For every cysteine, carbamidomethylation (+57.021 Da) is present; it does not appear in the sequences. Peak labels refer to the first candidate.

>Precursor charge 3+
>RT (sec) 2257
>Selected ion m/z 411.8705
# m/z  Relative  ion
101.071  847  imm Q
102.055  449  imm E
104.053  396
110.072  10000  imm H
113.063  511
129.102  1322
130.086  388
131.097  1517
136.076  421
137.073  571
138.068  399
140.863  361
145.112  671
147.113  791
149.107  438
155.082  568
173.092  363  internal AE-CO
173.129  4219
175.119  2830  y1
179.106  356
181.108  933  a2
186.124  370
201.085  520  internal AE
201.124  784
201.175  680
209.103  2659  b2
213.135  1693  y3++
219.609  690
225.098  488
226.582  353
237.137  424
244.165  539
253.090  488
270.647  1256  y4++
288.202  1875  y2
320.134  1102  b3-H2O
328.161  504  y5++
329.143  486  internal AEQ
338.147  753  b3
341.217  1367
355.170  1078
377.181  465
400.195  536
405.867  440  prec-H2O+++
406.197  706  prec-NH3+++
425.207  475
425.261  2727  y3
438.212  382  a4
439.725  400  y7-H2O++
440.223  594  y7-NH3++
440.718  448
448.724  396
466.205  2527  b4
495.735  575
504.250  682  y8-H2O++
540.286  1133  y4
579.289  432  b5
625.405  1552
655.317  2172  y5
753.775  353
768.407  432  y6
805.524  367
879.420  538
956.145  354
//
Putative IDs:
#1 HAEQLDDHIR (prob. 0.99)
Calculated mass: 1232.5898 Da; Error: -0.1 ppm; Backbone bonds with an ion: 8 of 9; Stretches of unproven order: H1-A2

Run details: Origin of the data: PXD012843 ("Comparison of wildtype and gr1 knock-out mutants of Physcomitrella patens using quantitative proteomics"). Origin (species): Physcomitrium patens. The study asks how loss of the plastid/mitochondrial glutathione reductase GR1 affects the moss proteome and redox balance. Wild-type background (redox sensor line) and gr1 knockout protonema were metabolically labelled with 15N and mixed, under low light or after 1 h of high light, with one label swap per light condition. The sample: material: protonema; treatment: high light; time: 1 h; mixed genotypes: wild type background (plastid roGFP2 sensor line) and gr1 knockout. Enzyme used for proteolysis: trypsin. Precursors were fragmented using HCD; instrument: Q Exactive.